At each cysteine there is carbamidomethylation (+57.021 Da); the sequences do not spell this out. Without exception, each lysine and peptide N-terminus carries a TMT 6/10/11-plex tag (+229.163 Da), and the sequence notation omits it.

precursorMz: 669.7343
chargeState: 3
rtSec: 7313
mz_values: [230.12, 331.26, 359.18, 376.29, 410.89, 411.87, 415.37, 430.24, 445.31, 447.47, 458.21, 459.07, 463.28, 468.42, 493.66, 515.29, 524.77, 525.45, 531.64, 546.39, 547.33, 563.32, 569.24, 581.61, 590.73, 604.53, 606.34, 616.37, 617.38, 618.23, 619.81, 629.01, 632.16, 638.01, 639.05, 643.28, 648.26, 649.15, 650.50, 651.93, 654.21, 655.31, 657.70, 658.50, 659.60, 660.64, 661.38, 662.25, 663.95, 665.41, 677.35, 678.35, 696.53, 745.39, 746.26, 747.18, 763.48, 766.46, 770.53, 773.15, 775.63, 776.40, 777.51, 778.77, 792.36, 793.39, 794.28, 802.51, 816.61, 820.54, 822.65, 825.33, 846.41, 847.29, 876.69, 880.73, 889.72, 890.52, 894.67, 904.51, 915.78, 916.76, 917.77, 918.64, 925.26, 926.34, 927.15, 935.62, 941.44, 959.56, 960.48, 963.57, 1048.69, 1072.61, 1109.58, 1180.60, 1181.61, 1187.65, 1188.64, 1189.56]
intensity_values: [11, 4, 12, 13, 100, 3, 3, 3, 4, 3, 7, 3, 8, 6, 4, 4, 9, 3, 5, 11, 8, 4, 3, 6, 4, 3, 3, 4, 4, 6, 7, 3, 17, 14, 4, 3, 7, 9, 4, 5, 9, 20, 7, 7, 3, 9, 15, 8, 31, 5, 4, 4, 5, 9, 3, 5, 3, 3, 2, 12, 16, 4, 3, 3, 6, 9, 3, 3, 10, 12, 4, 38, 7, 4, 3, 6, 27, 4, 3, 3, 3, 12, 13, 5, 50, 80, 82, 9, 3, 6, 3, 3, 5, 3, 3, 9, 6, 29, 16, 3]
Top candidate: EVGTETIIDKSK (confidence 99%)
Mods: only the fixed ones; Monoisotopic mass: 2006.1868 Da; Mass error: -2.9 ppm; Matched intensity: 40%; Backbone bonds with an ion: 11 of 11; Observed mass: 2006.181 Da; Order taken from the database: none
Peak identities: 331.26: a1; 359.18: b1; 376.29: y1; 410.89: y3++; 445.31: y2-H2O; 458.21: b2; 459.07: b2 13C; 463.28: y2; 515.29: b3; 524.77: y5++; 616.37: b4; 632.16: y7++; 663.95: precursor-H2O+++; 696.53: y8++; 745.39: b5; 746.26: b5 13C; 773.15: b10++; 775.63: y10++; 816.61: b11++; 820.54: y3; 825.33: y11++; 846.41: b6; 847.29: b6 13C; 935.62: y4; 959.56: b7; 960.48: b7 13C; 1048.69: y5; 1072.61: b8; 1187.65: b9; 1188.64: b9 13C

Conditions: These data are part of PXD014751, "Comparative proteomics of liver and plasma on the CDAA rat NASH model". Sample from Rattus norvegicus. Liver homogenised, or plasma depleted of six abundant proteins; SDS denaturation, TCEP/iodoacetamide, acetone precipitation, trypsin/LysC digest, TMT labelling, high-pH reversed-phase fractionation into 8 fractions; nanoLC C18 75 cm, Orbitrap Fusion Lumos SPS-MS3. Experimental condition: strain: Han Wistar (RjHan:WI); time: 12 weeks on diet; diet: CDAA and CSAA animals mixed in one TMT plex. Proteins were subjected to digestion with trypsin. Fragmentation was carried out by CID, with Orbitrap Fusion Lumos as the instrument. Fragments were measured at unit resolution, so match them within 0.5 m/z.